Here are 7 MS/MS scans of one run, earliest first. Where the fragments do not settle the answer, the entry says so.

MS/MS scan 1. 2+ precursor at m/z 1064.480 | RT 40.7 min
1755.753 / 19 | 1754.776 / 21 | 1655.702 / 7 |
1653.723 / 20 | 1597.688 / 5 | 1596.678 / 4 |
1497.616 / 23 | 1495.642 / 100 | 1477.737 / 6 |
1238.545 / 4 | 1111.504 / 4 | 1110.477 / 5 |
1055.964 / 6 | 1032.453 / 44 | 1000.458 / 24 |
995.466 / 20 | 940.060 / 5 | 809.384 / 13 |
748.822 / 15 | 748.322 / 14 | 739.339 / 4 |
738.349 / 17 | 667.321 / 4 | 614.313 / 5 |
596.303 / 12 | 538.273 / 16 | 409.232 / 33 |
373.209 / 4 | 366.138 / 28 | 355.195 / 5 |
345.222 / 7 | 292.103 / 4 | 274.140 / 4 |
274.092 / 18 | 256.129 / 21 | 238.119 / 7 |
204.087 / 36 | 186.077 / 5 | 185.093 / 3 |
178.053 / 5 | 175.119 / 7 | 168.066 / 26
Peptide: ATTVTGTPC(cam)QDWAAQ(deam)EPHR via the M+1 peak (prob. 90%)
Modified residues: carbamidomethylation on C9 and deamidation on Q15 | Chemical formula: C89H135N27O32S | Theoretical neutral mass: 2125.9487 Da | Taxon: Homo sapiens
Assignments: y12 (1495.642), y3 (409.232), b10-NH3 (1000.458), b3-H2O (256.129), y15 (1754.776), y8 (995.466), y14 (1653.723), y6 (738.349), y4 (538.273), y12++ M+1 (748.822), y12++ (748.322), y7 (809.384), y1 (175.119), b7-H2O (614.313), y9 (1110.477), b4-H2O (355.195), y13 M+1 (1597.688), y10 (1238.545), b4 (373.209), y13 (1596.678), y5 (667.321), b3 (274.140)

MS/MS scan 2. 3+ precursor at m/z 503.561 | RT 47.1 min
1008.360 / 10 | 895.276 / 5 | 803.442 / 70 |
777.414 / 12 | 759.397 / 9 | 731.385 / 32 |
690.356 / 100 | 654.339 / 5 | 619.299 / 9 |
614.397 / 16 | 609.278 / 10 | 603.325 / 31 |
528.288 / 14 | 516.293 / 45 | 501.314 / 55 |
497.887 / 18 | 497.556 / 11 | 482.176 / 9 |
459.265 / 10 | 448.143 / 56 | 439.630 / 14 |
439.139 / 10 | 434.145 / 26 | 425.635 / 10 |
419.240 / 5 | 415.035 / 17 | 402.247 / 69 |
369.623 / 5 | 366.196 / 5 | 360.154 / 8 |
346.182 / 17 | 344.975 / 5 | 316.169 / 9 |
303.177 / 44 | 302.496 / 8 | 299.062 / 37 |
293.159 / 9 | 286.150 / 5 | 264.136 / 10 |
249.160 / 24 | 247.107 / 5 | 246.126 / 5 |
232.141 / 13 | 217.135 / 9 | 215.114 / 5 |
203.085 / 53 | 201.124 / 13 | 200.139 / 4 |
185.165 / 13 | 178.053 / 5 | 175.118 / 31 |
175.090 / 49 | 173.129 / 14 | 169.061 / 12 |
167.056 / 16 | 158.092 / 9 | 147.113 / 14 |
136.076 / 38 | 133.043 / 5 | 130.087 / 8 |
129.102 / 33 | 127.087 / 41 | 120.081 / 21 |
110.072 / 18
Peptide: QYYEGSEIVVAGR and a calcium ion in place of two protons (+37.947 Da), position not fixed by the fragments (prob. 90%)
Taxon: Homo sapiens
Assignments: y4 (402.247), y5 (501.314), y3 (303.177), Y immonium (136.076), y1 (175.118), prec-NH3+++ (497.887), y6 (614.397), y2 (232.141), prec-H2O+++ (497.556), b8 (1008.360), y11++ (609.278), a2 (264.136), y1-NH3 (158.092), b7 (895.276), y3-NH3 (286.150), y2-NH3 (215.114)

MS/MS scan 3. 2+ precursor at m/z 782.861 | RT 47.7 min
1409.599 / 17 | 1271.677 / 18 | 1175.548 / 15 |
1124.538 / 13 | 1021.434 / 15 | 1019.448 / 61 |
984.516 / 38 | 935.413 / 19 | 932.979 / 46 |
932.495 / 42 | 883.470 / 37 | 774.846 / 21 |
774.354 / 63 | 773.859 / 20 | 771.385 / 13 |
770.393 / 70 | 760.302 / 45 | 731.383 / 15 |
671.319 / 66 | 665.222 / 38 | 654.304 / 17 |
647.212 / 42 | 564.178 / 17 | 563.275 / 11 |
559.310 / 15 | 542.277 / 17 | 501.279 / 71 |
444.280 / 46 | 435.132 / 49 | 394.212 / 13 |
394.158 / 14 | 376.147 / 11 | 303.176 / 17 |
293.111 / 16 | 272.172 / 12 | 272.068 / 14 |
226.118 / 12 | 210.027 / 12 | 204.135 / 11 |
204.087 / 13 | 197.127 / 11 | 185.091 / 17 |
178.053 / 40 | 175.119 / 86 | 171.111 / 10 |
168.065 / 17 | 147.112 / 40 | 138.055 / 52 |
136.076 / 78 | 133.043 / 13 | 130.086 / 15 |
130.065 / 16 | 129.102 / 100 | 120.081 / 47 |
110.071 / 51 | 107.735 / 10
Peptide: C(pyrocam)QYETLVENNRR (prob. 75%) / none of these (prob. 25%)
Assignments: y1 (175.119), Y immonium (136.076), y8++ (501.279), y6-NH3 (770.393), y5-NH3 (671.319), prec-NH3++ (774.354), b3 (435.132), b6-H2O (760.302), b5-H2O (647.212), b5 (665.222), y8-NH3 (984.516), y7-NH3 (883.470), prec-H2O++ (773.859), y4-NH3 (542.277), b4 (564.178), internal YE (293.111), y4 (559.310), internal YET (394.158), b2 (272.068), y6++ (394.212)

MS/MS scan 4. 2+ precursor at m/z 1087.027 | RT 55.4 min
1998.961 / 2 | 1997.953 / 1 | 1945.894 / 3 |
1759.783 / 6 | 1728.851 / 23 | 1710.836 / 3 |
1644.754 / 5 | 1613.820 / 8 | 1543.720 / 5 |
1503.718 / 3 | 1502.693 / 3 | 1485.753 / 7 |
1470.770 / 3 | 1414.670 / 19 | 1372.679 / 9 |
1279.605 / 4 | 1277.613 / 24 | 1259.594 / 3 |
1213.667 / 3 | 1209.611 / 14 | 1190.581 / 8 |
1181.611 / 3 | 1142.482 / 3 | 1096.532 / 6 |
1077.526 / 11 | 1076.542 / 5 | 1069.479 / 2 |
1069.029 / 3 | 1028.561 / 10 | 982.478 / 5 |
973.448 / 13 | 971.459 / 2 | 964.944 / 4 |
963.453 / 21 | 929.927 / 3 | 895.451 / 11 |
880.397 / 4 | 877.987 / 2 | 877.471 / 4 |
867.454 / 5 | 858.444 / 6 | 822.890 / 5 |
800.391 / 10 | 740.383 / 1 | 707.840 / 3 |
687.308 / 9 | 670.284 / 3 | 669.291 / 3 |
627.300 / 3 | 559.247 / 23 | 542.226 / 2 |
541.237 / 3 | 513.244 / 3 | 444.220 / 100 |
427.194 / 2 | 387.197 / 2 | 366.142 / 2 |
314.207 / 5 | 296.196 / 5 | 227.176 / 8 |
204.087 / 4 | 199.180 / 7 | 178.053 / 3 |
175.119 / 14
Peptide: LISVDTEHSNIYLQN(deam)GPDR via the M+1 peak (prob. 90%)
Modified residues: deamidation on N15 | Chemical formula: C93H146N26O34 | Theoretical neutral mass: 2171.0495 Da | Taxon: Homo sapiens
Assignments: y4 (444.220), y11 (1277.613), y5 (559.247), b15 (1728.851), y8 (963.453), y12 (1414.670), b11 (1209.611), y1 (175.119), y17++ (973.448), b8 (895.451), prec-H2O++ (1077.526), y7 (800.391), y6 (687.308), b12 (1372.679), b2 (227.176), b14 (1613.820), y10 (1190.581), a2 (199.180), b13 (1485.753), b10 (1096.532), y15 (1759.783), y9 (1076.542), y14 (1644.754), a8 (867.454), b3-H2O (296.196), b3 (314.207), y13 (1543.720), b9 (982.478), y14++ (822.890), y17-NH3++ (964.944), y15++ (880.397), y5-H2O (541.237), y12++ (707.840), y11-H2O (1259.594), b15-H2O (1710.836), y16++ (929.927), y17 (1945.894), y6-H2O (669.291), a11 (1181.611), y6-NH3 (670.284), y5-NH3 (542.226), y3 (387.197), y4-NH3 (427.194), b18 M+1 (1998.961), b7-H2O (740.383), b18 (1997.953)

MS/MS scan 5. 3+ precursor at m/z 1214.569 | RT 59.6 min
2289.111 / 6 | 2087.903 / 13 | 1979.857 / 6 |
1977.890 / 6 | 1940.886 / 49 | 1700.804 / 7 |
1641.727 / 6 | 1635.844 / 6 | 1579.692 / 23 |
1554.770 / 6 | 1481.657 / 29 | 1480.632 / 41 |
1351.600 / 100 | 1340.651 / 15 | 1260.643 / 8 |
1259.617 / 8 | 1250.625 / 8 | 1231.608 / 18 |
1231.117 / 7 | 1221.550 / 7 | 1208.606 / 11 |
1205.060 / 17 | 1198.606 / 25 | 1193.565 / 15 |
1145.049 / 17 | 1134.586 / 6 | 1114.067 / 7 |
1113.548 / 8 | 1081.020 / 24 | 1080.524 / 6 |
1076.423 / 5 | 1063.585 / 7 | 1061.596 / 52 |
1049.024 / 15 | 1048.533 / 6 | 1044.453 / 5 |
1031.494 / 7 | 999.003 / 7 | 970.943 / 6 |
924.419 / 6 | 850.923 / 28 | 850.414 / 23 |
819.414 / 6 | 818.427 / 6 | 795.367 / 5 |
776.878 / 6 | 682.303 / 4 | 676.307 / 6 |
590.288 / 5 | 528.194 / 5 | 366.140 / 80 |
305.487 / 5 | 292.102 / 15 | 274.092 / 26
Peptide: KLC(cam)M(ox)AALKHQ(deam)PQEFPTYVEPTNDEIC(cam)EAFR via the M+2 peak (prob. 90%)
Modified residues: carbamidomethylation on C3, oxidation on M4, deamidation on Q10 and carbamidomethylation on C26 | Chemical formula: C159H243N41O51S3 | Theoretical neutral mass: 3638.6844 Da
Assignments: y11 (1351.600), y16 (1940.886), y12 (1480.632), b10 (1198.606), b18++ M+1 (1081.020), b14++ (850.414), y13 (1579.692), b19++ (1145.049), b20++ (1193.565), y17 (2087.903), y20++ (1221.550), b18++ (1080.524), b13++ (776.878), y7 (924.419), b19 (2289.111), y16++ (970.943), y11++ (676.307), y17++ (1044.453), y6 (795.367), y5 (682.303)

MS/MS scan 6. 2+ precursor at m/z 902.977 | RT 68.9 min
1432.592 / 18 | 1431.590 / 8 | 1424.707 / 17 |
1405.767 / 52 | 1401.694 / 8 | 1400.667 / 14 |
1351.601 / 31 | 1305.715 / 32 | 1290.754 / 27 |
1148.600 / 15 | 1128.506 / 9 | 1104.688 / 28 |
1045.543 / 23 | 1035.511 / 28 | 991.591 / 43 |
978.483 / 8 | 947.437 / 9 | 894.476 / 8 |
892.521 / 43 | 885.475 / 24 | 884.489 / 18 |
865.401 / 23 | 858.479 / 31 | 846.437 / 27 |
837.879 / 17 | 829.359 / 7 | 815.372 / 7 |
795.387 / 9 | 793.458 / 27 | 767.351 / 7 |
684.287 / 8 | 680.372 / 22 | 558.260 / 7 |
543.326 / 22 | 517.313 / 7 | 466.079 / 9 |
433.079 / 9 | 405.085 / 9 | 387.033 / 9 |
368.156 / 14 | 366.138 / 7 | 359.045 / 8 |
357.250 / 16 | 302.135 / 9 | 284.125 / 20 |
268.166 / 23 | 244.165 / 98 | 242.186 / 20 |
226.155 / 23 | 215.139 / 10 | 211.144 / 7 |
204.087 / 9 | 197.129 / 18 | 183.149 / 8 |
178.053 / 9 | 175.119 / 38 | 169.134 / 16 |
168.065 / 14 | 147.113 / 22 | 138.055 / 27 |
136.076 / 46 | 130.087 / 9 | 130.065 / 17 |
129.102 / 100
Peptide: IPGIFELGISSQ(deam)SDRGK (prob. 80%) / none of these (prob. 20%)
Assignments: y1-H2O (129.102), y10 (1035.511), y16++ (846.437), b3 (268.166), y8 (865.401), y1 (147.113), y13 (1424.707), y11 (1148.600), y1-NH3 (130.087), a2 (183.149), y9 (978.483), b2 (211.144)

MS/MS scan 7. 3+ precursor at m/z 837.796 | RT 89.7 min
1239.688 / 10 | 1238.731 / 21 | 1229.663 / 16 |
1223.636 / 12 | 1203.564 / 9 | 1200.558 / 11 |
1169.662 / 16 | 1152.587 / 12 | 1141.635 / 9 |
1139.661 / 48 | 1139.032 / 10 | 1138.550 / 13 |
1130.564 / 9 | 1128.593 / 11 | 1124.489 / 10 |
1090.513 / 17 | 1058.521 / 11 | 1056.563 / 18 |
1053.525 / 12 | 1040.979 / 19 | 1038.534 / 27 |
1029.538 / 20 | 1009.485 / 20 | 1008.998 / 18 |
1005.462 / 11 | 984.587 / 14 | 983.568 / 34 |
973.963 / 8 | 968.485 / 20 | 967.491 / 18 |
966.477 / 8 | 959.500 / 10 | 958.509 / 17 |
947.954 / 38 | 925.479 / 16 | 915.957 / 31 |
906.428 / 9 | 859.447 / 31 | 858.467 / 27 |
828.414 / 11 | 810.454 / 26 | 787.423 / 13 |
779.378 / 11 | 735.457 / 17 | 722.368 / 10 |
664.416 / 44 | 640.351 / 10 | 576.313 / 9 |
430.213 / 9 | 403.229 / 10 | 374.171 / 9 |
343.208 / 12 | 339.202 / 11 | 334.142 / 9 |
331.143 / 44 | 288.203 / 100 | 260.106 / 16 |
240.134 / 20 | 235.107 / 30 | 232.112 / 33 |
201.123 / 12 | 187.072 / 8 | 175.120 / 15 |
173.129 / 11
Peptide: (+26)-RNPFVFAPTLLTVAVHFEEVAK (prob. 60%) / none of these (prob. 40%)
Assignments: y7 (859.447), b7 (858.467), b9-H2O (1038.534), y9 (1029.538), b9 (1056.563), y8 (958.509), y11 (1229.663), b10 (1169.662), b6 (787.423), y2-NH3 (201.123), y10 (1128.593), b5 (640.351), y6 (722.368), y7++ (430.213), b10-H2O++ (576.313)

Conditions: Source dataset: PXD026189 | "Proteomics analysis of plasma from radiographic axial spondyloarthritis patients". The analysed material came from Homo sapiens. Plasma proteomics of biologic-naive axial spondyloarthritis patients before and during treatment with the TNF inhibitor adalimumab, sampled at baseline, day 3-5, week 2 and week 14. Patients were classified as responders or non-responders by ASAS20 at week 14 to find markers of treatment effect and response. Conditions of this sample: material: depleted plasma; treatment: adalimumab; clinical group: axial spondyloarthritis, non-responder. Protease: trypsin. For these measurements the instrument was Q Exactive HF.